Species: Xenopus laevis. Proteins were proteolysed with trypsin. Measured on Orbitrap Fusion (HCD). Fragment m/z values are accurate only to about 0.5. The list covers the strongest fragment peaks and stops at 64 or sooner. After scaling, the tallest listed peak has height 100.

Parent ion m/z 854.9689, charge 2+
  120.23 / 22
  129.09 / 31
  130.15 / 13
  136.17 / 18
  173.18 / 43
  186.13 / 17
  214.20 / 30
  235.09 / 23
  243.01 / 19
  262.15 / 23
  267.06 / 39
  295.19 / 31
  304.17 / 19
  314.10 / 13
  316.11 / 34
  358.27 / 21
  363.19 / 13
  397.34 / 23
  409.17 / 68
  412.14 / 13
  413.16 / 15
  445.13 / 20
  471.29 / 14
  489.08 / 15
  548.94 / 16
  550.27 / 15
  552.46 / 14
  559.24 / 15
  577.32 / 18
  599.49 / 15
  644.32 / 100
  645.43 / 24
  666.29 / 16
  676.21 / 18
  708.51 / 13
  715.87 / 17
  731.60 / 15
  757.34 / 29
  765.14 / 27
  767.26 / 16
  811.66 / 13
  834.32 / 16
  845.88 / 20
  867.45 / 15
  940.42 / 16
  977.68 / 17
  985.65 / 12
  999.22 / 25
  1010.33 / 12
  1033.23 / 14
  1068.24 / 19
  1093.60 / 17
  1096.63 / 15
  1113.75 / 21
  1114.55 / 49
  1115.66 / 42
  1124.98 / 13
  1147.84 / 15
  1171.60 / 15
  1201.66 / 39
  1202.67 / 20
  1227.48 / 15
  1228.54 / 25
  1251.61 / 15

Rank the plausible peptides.
FFNVSPIFIPALDTK
Match confidence: 0.99

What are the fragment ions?
* 129.09 = y1-18
* 267.06 = a2
* 295.19 = b2
* 363.19 = y3
* 409.17 = b3
* 577.32 = b5-18
* 644.32 = y6
* 645.43 = y6 isotope
* 757.34 = y7
* 845.88 = prec-18^2+
* 1096.63 = y10-18
* 1114.55 = y10
* 1115.66 = y10 isotope
* 1201.66 = y11
* 1202.67 = y11 isotope

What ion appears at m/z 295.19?
m/z 295.19 represents b2, namely the first 2 residues (FF), charge 1+.

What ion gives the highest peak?
At m/z 644.32: y6, corresponding to the last 6 residues (PALDTK), charge 1+.